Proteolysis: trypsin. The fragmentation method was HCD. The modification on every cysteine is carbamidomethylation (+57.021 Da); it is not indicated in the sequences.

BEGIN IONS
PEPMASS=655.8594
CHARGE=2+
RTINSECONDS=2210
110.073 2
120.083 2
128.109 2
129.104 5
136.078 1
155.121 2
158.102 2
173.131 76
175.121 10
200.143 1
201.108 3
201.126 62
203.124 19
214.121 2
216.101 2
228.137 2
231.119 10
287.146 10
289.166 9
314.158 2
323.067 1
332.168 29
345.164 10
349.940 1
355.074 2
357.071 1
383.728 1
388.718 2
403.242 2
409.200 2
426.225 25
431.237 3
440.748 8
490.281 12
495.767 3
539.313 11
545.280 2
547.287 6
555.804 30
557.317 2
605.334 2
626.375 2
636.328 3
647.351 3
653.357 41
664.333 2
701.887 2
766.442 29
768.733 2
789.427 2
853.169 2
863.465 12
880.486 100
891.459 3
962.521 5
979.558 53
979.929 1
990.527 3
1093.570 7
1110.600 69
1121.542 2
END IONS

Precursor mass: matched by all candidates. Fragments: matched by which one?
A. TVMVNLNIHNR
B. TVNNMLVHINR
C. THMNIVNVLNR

TVMVNLNIHNR, choice A. Matching the b and y ions to the spectrum gives 17 for A, 7 for B and 3 for C.

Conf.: 0.99
Labelled peaks: 880.486 y7, 173.131 a2, 1110.600 y9, 201.126 b2, 979.558 y8, 653.357 y5, 555.804 y9^2, 332.168 b3, 766.442 y6, 426.225 y3, 203.124 VM-CO internal, 490.281 y8^2, 863.465 y7-NH3, 539.313 y4, 345.164 MVN internal, 231.119 VM internal, 175.121 y1, 289.166 y2, 440.748 y7^2, 1093.570 y9-NH3, 547.287 y9-NH3^2, 962.521 y8-NH3, 431.237 b4, 647.351 prec-NH3^2, 636.328 y5-NH3, 214.121 VN internal, 605.334 y10^2, 545.280 b5, 314.158 b3-H2O, 403.242 a4, 110.073 immonium H, 228.137 NL internal, 409.200 y3-NH3, 383.728 y6^2, 200.143 NL-CO internal